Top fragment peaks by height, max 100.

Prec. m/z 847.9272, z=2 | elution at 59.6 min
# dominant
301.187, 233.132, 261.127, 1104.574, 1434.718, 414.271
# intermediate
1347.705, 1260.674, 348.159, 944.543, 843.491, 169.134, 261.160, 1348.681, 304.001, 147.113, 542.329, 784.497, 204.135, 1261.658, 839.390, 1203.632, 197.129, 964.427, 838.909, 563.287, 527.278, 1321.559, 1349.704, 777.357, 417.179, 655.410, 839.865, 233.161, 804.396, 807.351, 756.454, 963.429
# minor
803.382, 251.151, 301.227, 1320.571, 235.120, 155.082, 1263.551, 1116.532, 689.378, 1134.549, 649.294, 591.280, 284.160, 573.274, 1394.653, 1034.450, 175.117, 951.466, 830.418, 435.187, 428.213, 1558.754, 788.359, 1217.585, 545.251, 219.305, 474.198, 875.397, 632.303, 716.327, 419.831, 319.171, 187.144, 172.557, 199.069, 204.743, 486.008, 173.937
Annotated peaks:
m/z 147.113: y1
m/z 204.135: y2
m/z 301.187: y3
m/z 414.271: y4
m/z 542.329: y5
m/z 655.410: y6
m/z 756.454: y7
m/z 843.491: y8
m/z 944.543: y9
m/z 1104.574: y10
m/z 1203.632: y11
m/z 1260.674: y12
m/z 1347.705: y13
m/z 1434.718: y14
m/z 261.127: b2
m/z 348.159: b3
m/z 435.187: b4
m/z 591.280: b6
m/z 1394.653: b13
m/z 284.160: y3-NH3
m/z 197.129: b2-CH4SO
m/z 417.179: b4-H2O
m/z 428.213: b5-CH4SO
m/z 474.198: b5-H2O
m/z 527.278: b6-CH4SO
m/z 573.274: b6-H2O
m/z 788.359: b8-CH4SO
m/z 875.397: b9-CH4SO
m/z 1217.585: b12-CH4SO
m/z 1263.551: b12-H2O
m/z 233.132: a2
m/z 563.287: a6
m/z 838.909: precursor-H2O 2+
m/z 155.082: int(PG)
Peptide matches:
  M(+15.99)LSSGVC(+57.02)TSTIQLPGK (confident)
Modified residues: oxidation on M1 and carbamidomethylation on C7
Elemental formula: C70H123N19O25S2
Matched intensity: 69%
Bond coverage: 14 of 15
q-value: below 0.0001
Source protein: NADP-retinol dehydrogenase (RDH11, A0AAA9T8I6)
Location: 144-159
Organism: Bos taurus
Observed mass: 1693.840 Da
Order taken from the database: M1-L2

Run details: Source species: Bos taurus. Experimental condition: material: testes parenchyma. The protease here was trypsin. Peptides were fragmented with HCD and the spectra were recorded on Q Exactive.